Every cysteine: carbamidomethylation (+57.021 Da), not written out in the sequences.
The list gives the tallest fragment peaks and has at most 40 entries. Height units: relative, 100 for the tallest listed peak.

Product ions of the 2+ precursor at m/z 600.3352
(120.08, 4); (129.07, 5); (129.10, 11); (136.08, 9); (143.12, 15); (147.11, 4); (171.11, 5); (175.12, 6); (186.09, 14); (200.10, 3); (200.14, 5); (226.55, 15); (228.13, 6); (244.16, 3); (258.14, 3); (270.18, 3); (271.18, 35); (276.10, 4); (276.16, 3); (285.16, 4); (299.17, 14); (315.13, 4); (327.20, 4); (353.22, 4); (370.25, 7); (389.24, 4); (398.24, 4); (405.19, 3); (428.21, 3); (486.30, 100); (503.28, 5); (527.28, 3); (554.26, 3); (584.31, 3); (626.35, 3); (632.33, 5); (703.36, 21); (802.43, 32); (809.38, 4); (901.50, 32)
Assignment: AGGIVVAENLEK [secure]
Modifications: none; Elemental formula: C52H90N14O18; Theoretical neutral mass: 1198.6558 Da; Error: +0.1 ppm; Bonds covered: 10 of 11; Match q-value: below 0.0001; Measured neutral mass: 1198.656 Da; Order taken from the database: A1-G2
Fragment assignments: y1 147.11, y2 276.16, y3 389.24, y4 503.28, y5 632.33, y6 703.36, y7 802.43, y8 901.50, b2 129.07, b3 186.09, b4 299.17, b5 398.24, y1-H2O 129.10, y2-H2O 258.14, a4 271.18, a5 370.25, int. GGI 228.13, int. GIV 270.18, int. AEN 315.13, int. GGIV 327.20, int. AENL 428.21

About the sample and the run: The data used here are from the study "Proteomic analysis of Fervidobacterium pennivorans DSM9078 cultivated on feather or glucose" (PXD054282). Species: Fervidobacterium pennivorans DSM 9078. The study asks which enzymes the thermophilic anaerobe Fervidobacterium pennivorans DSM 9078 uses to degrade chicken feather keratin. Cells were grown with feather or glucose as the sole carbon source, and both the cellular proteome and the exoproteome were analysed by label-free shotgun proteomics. Digestion of the proteins employed trypsin. Instrument used: Orbitrap Exploris 480.